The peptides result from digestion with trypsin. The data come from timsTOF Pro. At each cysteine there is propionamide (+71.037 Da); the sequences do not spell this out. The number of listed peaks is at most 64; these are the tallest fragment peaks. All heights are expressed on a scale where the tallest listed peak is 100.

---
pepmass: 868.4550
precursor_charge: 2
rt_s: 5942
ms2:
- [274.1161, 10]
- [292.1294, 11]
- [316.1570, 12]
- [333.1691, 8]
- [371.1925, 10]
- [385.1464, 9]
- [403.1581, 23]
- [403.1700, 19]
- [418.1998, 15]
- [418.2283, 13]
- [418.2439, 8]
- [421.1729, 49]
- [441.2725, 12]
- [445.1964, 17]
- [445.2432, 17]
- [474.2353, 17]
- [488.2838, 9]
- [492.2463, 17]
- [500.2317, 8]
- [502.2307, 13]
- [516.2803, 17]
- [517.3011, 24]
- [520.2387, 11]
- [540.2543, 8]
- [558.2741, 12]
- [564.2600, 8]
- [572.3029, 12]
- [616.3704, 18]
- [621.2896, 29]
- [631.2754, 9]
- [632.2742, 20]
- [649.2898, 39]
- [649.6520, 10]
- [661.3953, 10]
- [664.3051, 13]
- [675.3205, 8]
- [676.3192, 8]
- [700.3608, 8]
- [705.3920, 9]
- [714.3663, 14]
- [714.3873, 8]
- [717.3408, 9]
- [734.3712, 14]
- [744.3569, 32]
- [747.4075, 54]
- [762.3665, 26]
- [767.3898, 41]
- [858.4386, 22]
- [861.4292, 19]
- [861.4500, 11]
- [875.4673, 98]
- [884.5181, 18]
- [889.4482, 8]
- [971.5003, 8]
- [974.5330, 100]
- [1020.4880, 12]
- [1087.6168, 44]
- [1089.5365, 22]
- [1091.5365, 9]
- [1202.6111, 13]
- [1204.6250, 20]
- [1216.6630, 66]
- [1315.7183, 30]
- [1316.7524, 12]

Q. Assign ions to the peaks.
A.
* 418.2283 = y4
* 517.3011 = y5 +V
* 616.3704 = y6 +V
* 747.4075 = y7 +M
* 875.4673 = y8 +Q
* 974.5330 = y9 +V
* 1087.6168 = y10 +L
* 1216.6630 = y11 +E
* 1315.7183 = y12 +V
* 292.1294 = b3 +GFS
* 421.1729 = b4 +E
* 520.2387 = b5 +V
* 649.2898 = b6 +E
* 762.3665 = b7 +L
* 861.4292 = b8 +V
* 858.4386 = y8-17
* 714.3663 = y13-17^2
* 274.1161 = b3-18
* 403.1581 = b4-18
* 502.2307 = b5-18
* 631.2754 = b6-18
* 744.3569 = b7-18
* 492.2463 = a5
* 621.2896 = a6
* 734.3712 = a7
* 371.1925 = internal-VVDG
* 441.2725 = internal-VELV
* 445.1964 = internal-SEVE

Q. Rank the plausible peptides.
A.
* GFSEVELVQMVVDGVK	99%